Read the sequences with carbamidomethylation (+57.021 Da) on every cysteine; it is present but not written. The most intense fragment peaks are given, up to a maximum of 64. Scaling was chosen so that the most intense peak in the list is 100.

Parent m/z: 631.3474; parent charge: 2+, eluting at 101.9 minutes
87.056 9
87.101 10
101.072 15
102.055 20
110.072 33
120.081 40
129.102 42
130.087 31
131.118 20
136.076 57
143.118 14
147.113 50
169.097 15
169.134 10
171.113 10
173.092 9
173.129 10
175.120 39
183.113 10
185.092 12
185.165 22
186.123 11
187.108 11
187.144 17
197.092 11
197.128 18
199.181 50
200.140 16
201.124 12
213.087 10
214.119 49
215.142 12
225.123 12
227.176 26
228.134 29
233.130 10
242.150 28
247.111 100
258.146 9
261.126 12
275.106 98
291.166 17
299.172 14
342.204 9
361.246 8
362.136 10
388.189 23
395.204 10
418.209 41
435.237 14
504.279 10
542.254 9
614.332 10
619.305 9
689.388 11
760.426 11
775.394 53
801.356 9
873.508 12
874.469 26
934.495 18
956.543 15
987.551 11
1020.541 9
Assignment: LQM(+15.99)LALNLSDK
Match confidence: 90%
Mods: oxidation on M3 | Molecular formula: C54H96N14O18S | Calculated monoisotopic mass: 1260.6748 Da | Precursor mass error: +4.3 ppm | Cleavages seen: 5 of 10 | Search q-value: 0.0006 | Measured neutral mass: 1260.680 Da
Explained peaks:
87.056,imm. N
101.072,imm. Q
129.102,y1-H2O+
130.087,y1-NH3+
147.113,y1+
225.123,b2-NH3+
242.150,b2+
689.388,y6+
760.426,y7+
873.508,y8+
956.543,y9-CH4SO+
1020.541,y9+

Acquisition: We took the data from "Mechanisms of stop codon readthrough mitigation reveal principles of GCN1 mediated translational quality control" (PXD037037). Species in the dataset: Caenorhabditis elegans and Homo sapiens. Digestion protease: trypsin. Spectra from Q Exactive HF, fragmentation method HCD.